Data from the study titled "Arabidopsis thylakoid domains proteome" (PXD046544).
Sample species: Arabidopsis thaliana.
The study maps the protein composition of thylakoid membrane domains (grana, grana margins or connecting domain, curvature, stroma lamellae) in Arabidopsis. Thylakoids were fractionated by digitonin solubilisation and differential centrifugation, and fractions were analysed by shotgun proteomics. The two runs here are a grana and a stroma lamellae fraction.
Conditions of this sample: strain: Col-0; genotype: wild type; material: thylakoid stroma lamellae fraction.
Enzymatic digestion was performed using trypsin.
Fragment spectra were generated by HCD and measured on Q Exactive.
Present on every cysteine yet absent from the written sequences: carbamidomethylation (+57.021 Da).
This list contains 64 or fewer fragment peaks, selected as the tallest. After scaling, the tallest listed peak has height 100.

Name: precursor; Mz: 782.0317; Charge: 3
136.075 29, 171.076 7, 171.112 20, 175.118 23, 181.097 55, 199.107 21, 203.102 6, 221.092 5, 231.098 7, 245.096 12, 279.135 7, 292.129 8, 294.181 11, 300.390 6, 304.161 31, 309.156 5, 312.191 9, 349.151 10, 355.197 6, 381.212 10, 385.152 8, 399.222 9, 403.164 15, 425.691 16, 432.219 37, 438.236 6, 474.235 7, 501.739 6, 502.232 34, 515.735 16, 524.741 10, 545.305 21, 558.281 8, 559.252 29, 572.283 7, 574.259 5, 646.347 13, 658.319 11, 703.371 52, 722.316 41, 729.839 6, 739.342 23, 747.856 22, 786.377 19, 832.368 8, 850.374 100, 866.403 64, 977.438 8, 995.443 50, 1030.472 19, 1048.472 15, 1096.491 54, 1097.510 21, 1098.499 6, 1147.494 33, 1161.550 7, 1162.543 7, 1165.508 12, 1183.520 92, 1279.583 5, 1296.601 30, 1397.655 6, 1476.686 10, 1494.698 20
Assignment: M[Oxidation]PSAVGYQPTLSTEM[Dioxidation]GTLQER (very likely)
Calculated monoisotopic mass: 2343.0723 Da
Protein: ATP synthase subunit beta, chloroplastic (atpB, P19366)
Position in protein: 292-312
Protein's organism: Arabidopsis thaliana
Precursor neutral mass: 2343.073 Da
Marked peaks:
Imm-Y 136.08
int. AV 171.11
y1 175.12
b2-CH4SO 181.10
int. PT 199.11
int. TE-CO 203.10
int. GY 221.09
int. TE 231.10
b2 245.10
int. YQ 292.13
int. PTL-H2O 294.18
y2 304.16
int. PTL 312.19
int. GYQ 349.15
int. PSAV 355.20
b4-H2O 385.15
int. PTLS 399.22
b4 403.16
y3 432.22
b5-CH4SO 438.24
a5 474.24
b5 502.23
y4 545.31
b6 559.25
y5 646.35
b7-CH4SO 658.32
y6 703.37
b7 722.32
y13-NH3 2+ 739.34
y13 2+ 747.86
b8-CH4SO 786.38
b8-H2O 832.37
b8 850.37
y7 866.40
y8-H2O 977.44
y8 995.44
b10-H2O 1030.47
b10 1048.47
y9 1096.49
b11 1161.55
y10-H2O 1165.51
y10 1183.52
y11-NH3 1279.58
y11 1296.60
y12 1397.66
y13-H2O 1476.69
y13 1494.70